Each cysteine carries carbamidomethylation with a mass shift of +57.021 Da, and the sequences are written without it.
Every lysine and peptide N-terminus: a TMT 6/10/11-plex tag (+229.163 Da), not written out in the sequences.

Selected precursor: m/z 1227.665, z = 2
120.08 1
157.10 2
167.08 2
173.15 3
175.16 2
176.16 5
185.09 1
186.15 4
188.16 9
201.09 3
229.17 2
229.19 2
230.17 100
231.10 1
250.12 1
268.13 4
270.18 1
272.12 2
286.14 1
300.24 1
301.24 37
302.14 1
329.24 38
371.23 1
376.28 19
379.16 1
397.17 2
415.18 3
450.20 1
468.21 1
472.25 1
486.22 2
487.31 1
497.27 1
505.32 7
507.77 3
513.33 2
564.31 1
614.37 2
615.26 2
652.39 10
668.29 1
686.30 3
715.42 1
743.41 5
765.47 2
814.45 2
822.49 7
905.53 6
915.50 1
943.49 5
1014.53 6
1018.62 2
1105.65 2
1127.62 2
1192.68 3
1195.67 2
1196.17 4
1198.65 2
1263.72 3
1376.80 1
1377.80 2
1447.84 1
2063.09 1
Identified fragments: y1 +K (376.28); y2 +E (505.32); y3 +F (652.39); y4 +L (765.47); y5 +G (822.49); b1 +V (329.24); b3 +PS (513.33); b4 +T (614.37); b5 +E (743.41); b6 +A (814.45); b7 +E (943.49); b8 +A (1014.53); b9 +L (1127.62); b10 +A (1198.65); y2-H2O (487.31); y6-CH4SO (905.53); y7-CH4SO (1018.62); y8-CH4SO (1105.65); y9-CH4SO (1192.68); y10-CH4SO (1263.72); y11-CH4SO (1376.80); y12-CH4SO (1447.84); a1 (301.24); a5 (715.42); a7 (915.50); precursor-CH4SO++ (1195.67); internal-PS-CO (157.10); internal-PS-H2O (167.08); internal-PS (185.09); internal-EA (201.09); internal-TE (231.10); internal-PST-H2O (268.13); internal-AEA (272.12); internal-PST (286.14); internal-TEA (302.14); internal-PSTE (415.18); internal-PSTEA (486.22); internal-PSTEAE (615.26); immonium F (120.08); whole tag (230.17); precursor-CH4SO++ 13C (1196.17); y11-CH4SO 13C (1377.80)
Proposed peptides:
- VPSTEAEALASSLM(ox)GLFEK (confidence 0.99)
Elemental formula: C103[13C]8H182N22[15N]2O35S | Bonds covered: 14 of 18 | From protein: Rab GDP dissociation inhibitor beta (Gdi2, Q61598) | Protein's organism: Mus musculus | Measured neutral mass: 2453.315 Da | Stretches of unproven order: P2-S3, S11-M14

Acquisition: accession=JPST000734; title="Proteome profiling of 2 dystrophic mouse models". organism=Mus musculus. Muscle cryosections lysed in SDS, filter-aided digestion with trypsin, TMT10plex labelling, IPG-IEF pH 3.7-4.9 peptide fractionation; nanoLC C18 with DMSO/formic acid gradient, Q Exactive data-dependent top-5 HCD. Experimental condition: strain: C57BL/6 background; material: tibialis anterior muscle; health: mixed: healthy and Duchenne muscular dystrophy models; time: 16 weeks of age; multiplexed genotypes: wild type, mdx, mdx52 (3 mice each); fraction: IEF fraction 37. Digestion was done with trypsin. Note that the data were acquired on Q Exactive with HCD fragmentation.